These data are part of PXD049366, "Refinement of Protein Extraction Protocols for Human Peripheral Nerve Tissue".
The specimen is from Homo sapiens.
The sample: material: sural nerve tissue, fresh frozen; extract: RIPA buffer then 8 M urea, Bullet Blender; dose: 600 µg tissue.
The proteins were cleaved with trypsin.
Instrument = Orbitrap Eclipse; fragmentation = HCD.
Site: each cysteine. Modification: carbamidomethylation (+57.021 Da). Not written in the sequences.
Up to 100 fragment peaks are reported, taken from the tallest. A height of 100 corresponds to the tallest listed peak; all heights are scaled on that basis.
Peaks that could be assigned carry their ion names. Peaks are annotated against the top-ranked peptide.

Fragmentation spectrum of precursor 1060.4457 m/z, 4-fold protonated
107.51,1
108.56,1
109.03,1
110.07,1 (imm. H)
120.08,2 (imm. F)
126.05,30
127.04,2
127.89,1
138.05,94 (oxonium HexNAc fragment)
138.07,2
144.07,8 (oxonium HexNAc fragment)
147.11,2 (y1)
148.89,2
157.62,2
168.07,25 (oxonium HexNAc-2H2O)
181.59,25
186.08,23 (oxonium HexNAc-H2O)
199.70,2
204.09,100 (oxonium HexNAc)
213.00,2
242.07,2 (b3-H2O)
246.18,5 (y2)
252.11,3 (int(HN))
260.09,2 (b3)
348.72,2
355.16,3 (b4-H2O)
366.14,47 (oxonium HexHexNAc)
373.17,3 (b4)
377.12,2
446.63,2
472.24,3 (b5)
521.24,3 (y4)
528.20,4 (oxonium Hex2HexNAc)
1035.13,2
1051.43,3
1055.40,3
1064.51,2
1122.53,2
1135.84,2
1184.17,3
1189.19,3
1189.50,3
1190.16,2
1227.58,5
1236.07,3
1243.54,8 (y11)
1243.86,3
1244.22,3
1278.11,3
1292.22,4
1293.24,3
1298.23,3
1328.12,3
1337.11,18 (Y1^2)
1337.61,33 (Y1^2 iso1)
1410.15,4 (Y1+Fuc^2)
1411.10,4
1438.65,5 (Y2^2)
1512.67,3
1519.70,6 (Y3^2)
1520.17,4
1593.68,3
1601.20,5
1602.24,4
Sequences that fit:
* DGSIVIHNLDYSDN(HexNAc4Hex5Fuc1)GTFTCDVK (high, 90%)
Calculated mass: 4237.7513 Da | Mass error: +0.6 ppm | Matched intensity: 72% | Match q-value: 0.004 | From protein: Myelin protein P0 (MPZ, P25189) | Residues the ladder does not order: D1-S3, I6-Y11, S12-T18, C19-D20